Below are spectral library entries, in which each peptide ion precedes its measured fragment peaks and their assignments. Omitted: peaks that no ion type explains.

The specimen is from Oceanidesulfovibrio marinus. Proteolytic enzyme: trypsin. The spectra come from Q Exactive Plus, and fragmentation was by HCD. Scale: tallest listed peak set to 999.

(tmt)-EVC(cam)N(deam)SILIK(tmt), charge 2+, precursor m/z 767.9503
230.170, 999 [tag ion]
733.338, 985 [b4]
802.558, 808 [y5]
376.275, 628 [y1]
359.210, 342 [b1]
458.280, 261 [b2]
489.358, 211 [y2]
602.443, 172 [y3]
1046.535, 168 [b7]
1077.612, 162 [y7]
1159.621, 144 [b8]
758.943, 120 [prec-H2O(2+)]
618.308, 113 [b3]
1176.671, 101 [y8]
917.584, 87 [y6]
430.283, 76 [a2]
133.043, 74 [imm. C(cam)]
820.364, 67 [b5]
331.217, 60 [a1]
Match confidence: 0.99

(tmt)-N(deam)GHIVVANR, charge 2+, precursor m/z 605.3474
345.196, 999 [b1]
865.499, 531 [y8]
230.170, 513 [tag ion]
175.119, 428 [y1]
596.838, 166 [prec-NH3(2+)]
326.683, 136 [b4(2+)]
376.218, 135 [b5(2+)]
596.341, 134 [prec-H2O(2+)]
158.092, 134 [y1-NH3]
652.358, 81 [b4]
112.087, 79 [imm. R-NH3]
751.428, 78 [b5]
539.276, 71 [b3]
425.753, 69 [b6(2+)]
272.135, 67 [y2-NH3]
558.333, 47 [y5]
360.198, 42 [y3]
850.494, 40 [b6]
343.172, 38 [y3-NH3]
157.108, 37 [y1-H2O]
459.267, 36 [y4]
Match confidence: 0.99

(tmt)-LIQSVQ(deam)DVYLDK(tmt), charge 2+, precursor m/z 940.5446
376.275, 999 [y1]
230.170, 683 [tag ion]
343.253, 440 [b1]
456.337, 301 [b2]
604.385, 237 [y3]
584.395, 172 [b3]
866.519, 162 [y5]
1014.567, 161 [b7]
491.302, 159 [y2]
1504.811, 144 [b11]
767.449, 126 [y4]
315.259, 121 [a1]
1296.689, 104 [y9]
1113.633, 97 [b8]
1110.586, 91 [y7]
931.540, 88 [prec-H2O(2+)]
671.428, 84 [b4]
981.542, 74 [y6]
770.497, 74 [b5]
136.076, 72 [imm. Y]
1537.831, 64 [y11]
899.540, 56 [b6]
1424.741, 55 [y10]
428.344, 52 [a2]
1276.705, 49 [b9]
1209.660, 43 [y8]
1407.729, 37 [y10-NH3]
Match confidence: 0.99